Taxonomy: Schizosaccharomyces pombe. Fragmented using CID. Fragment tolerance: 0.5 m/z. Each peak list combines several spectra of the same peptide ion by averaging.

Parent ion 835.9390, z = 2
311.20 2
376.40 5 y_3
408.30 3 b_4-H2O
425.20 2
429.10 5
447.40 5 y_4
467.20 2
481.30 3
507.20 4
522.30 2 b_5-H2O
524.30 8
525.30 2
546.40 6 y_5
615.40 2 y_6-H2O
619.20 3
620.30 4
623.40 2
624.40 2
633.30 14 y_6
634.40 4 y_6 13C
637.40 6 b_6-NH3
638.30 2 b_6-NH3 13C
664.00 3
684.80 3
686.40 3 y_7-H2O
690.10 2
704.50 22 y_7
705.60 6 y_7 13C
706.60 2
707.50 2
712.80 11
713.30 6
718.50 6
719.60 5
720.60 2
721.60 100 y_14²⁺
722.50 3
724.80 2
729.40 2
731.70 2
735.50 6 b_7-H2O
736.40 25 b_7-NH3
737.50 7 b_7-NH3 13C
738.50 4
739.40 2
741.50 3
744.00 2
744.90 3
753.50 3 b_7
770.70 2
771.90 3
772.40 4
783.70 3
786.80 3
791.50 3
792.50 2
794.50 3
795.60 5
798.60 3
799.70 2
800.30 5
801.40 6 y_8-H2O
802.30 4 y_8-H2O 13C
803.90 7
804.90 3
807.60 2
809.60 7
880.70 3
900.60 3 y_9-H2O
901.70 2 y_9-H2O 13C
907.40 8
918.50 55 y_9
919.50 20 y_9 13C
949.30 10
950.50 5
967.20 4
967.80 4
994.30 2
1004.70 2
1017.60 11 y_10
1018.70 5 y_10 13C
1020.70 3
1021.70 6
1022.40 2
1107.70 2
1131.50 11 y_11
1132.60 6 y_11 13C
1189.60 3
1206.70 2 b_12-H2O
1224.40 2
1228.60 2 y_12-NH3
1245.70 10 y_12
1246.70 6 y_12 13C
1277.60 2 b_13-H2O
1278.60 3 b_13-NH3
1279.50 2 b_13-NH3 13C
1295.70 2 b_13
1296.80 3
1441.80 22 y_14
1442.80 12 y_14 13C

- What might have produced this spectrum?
  #1 QTPVNNVVDASVATQK (prob. 0.99)

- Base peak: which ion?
  m/z 721.60, ion y_14²⁺, the last 14 residues (PVNNVVDASVATQK), charge 2+.